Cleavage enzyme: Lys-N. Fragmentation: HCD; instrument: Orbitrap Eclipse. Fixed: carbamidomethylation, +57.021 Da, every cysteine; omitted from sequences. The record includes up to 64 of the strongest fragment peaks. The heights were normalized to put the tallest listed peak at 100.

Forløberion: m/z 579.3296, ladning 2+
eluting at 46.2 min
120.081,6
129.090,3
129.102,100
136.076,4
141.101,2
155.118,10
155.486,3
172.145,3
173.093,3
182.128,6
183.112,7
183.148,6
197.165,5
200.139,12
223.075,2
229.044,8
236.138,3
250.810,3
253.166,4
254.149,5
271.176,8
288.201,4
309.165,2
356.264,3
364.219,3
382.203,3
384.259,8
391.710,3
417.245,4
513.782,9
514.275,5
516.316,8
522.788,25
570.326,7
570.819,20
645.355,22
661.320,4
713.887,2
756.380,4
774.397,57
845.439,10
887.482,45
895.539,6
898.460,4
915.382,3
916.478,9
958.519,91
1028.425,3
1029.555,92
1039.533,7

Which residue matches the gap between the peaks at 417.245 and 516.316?
gap=99.071; residue=valine (V); residue mass=99.068

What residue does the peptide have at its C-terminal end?
L/I, leucine or isoleucine.

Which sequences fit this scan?
KAALEEVERL
Posterior probability: 0.99

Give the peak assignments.
a2 = 172.145; b2-H2O = 182.128; b2-NH3 = 183.112; b2 = 200.139; b3-H2O = 253.166; b3-NH3 = 254.149; b3 = 271.176; y2 = 288.201; a4 = 356.264; b4 = 384.259; y3 = 417.245; b9++ = 513.782; y4 = 516.316; precursor-H2O++ = 570.326; precursor-NH3++ = 570.819; y5 = 645.355; y6-H2O = 756.380; y6 = 774.397; y7 = 887.482; y8 = 958.519; y9 = 1029.555

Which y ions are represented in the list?
y2, y3, y4, y5, y6, y7, y8 and y9.

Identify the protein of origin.
Plectin (PLEC, Q15149), residues 2142 to 2151.

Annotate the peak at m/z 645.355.
Ion: y5. m/z: 645.355. Corresponds to the last 5 residues (EVERL), charge 1+.

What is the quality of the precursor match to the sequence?
Since the calculated m/z is 579.3299, the error works out to -0.5 ppm.